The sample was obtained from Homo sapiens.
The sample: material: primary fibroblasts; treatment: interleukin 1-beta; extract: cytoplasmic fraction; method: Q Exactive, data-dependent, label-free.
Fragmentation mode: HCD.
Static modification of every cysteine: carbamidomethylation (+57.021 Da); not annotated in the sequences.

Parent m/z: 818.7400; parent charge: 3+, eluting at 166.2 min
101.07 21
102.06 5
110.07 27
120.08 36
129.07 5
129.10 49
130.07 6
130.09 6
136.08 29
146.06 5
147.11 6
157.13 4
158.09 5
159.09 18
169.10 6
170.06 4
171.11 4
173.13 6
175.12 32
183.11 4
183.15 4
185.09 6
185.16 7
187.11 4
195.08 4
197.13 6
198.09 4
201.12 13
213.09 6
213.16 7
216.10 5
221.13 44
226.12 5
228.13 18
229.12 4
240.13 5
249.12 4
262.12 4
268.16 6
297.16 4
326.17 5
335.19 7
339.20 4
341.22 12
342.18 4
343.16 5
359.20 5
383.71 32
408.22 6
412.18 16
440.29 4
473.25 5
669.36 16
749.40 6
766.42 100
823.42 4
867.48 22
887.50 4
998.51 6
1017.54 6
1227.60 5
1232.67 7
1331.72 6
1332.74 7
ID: VDQSVVNSGNLLNDMTPPVNPSR picked at isotope +1 (confidence 0.55) or VDQSVVNSGN[+0.9840]LLNDMTPPVNPSR (confidence 0.15) or VDQSVVN[+0.9840]SGNLLNDMTPPVNPSR (confidence 0.15) or another sequence or form (confidence 0.15)
Protein's organism: Homo sapiens; Measured neutral mass: 2453.198 Da (M+1 peak)
Annotation (best match):
101.07 21 Imm-Q
102.06 5 ?
110.07 27 ?
120.08 36 ?
129.07 5 ?
129.10 49 ?
130.07 6 ?
130.09 6 ?
136.08 29 ?
146.06 5 ?
147.11 6 ?
157.13 4 ?
158.09 5 y1-NH3
159.09 18 ?
169.10 6 ?
170.06 4 ?
171.11 4 ?
173.13 6 ?
175.12 32 y1
183.11 4 ?
183.15 4 ?
185.09 6 ?
185.16 7 ?
187.11 4 a2
195.08 4 ?
197.13 6 ?
198.09 4 ?
201.12 13 ?
213.09 6 ?
213.16 7 ?
216.10 5 ?
221.13 44 ?
226.12 5 ?
228.13 18 ?
229.12 4 ?
240.13 5 ?
249.12 4 ?
262.12 4 ?
268.16 6 ?
297.16 4 ?
326.17 5 ?
335.19 7 y6++
339.20 4 ?
341.22 12 int NLL
342.18 4 y3-NH3
343.16 5 b3
359.20 5 y3
383.71 32 y7++
408.22 6 int PPVN
412.18 16 b4-H2O
440.29 4 ?
473.25 5 y4
669.36 16 y6
749.40 6 y7-NH3
766.42 100 y7
823.42 4 ?
867.48 22 y8
887.50 4 ?
998.51 6 y9
1017.54 6 ?
1227.60 5 y11
1232.67 7 ?
1331.72 6 ?
1332.74 7 ?